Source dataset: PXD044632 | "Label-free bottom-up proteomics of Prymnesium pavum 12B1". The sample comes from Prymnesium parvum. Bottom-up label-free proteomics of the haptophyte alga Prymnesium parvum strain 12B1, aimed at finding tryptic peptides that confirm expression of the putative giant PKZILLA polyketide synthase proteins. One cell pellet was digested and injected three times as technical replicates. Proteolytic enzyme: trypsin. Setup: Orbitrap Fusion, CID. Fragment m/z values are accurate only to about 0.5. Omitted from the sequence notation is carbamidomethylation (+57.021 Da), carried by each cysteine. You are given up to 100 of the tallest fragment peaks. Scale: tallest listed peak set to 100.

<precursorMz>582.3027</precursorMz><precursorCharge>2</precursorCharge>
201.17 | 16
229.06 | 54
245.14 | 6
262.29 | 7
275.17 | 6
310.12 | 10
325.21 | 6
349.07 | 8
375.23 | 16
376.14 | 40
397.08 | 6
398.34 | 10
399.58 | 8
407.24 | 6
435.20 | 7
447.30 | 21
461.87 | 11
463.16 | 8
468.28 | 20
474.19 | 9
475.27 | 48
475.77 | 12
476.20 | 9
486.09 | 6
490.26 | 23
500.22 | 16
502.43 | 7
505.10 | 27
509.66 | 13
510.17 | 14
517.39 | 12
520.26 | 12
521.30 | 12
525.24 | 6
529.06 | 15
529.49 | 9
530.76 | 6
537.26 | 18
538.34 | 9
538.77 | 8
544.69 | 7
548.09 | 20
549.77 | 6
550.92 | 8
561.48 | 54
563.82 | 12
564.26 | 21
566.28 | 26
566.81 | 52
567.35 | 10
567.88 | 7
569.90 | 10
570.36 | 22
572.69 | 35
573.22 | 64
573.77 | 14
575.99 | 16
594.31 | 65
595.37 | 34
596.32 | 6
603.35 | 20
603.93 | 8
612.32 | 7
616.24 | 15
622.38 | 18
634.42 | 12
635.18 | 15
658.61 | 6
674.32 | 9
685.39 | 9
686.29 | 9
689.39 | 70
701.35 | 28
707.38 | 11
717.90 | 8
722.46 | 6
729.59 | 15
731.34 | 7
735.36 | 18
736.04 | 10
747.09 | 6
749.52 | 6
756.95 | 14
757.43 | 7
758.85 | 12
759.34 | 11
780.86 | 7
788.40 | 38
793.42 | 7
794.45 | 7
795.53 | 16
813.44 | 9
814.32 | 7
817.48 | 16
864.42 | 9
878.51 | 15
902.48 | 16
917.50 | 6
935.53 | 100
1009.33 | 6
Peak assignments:
a2: 201.17
b2: 229.06
y2-NH3: 245.14
y2: 262.29
y3: 375.23
b3: 376.14
a4: 447.30
y8^2+: 468.28
b4: 475.27
y4: 490.26
y5: 561.48
parent-H2O^2+: 573.22
b5: 603.35
b6: 674.32
y6: 689.39
y7: 788.40
b8: 902.48
y8-H2O: 917.50
y8: 935.53
Call: VEFVQADLSR
ID confidence: high, 99%
Formula: C51H82N14O17
Calculated monoisotopic mass: 1162.5982 Da
Precursor error: -6.3 ppm
Bonds covered: 7 of 9
Protein match: NAD-dependent epimerase/dehydratase domain-containing protein (AB1Y20_012236, A0AB34IRJ8)
Residues: 62-71
Protein's organism: Prymnesium parvum
Precursor neutral mass: 1162.591 Da